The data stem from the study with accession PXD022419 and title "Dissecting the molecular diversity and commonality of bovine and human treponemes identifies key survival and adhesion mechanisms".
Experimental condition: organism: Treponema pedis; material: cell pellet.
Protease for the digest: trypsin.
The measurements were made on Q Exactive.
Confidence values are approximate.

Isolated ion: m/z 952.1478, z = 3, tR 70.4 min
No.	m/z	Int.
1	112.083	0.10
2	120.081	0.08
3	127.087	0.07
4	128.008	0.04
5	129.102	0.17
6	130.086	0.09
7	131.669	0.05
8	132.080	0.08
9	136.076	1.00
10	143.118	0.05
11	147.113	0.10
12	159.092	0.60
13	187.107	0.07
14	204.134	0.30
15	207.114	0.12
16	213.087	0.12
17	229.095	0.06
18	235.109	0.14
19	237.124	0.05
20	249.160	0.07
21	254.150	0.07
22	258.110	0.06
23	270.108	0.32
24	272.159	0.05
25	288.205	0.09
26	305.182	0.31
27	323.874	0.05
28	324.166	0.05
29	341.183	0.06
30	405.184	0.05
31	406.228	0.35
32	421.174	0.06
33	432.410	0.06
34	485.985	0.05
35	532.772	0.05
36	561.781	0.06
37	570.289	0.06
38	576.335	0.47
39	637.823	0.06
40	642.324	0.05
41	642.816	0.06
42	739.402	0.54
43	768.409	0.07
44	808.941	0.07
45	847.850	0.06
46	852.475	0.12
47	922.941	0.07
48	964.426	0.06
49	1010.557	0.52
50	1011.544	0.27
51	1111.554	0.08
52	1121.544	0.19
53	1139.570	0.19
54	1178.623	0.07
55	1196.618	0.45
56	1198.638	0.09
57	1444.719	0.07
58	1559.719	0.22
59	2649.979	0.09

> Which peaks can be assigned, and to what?
127.087 is a2, 129.102 is y1-18, 130.086 is y1-17, 136.076 is Imm-Y, 147.113 is y1, 159.092 is Imm-W, 187.107 is y2-17, 204.134 is y2, 207.114 is internal YA-28, 213.087 is internal PD, 235.109 is internal YA, 254.150 is internal GTL-18, 258.110 is internal AAD, 270.108 is b3, 272.159 is internal GTL, 305.182 is y3, 406.228 is y4, 421.174 is internal YAAD, 561.781 is b11-17^2, 570.289 is b11^2, 576.335 is y6, 642.816 is b12-18^2, 739.402 is y7, 852.475 is y8, 922.941 is b17^2, 1010.557 is y10, 1121.544 is b11-18, 1139.570 is b11, 1178.623 is y11-18, 1196.618 is y11, 1444.719 is b14, 1559.719 is b15

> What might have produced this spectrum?
GPDVIREPSSTYAADVWGTLYGLTTGK (99%)

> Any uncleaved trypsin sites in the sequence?
1 skipped, after R6.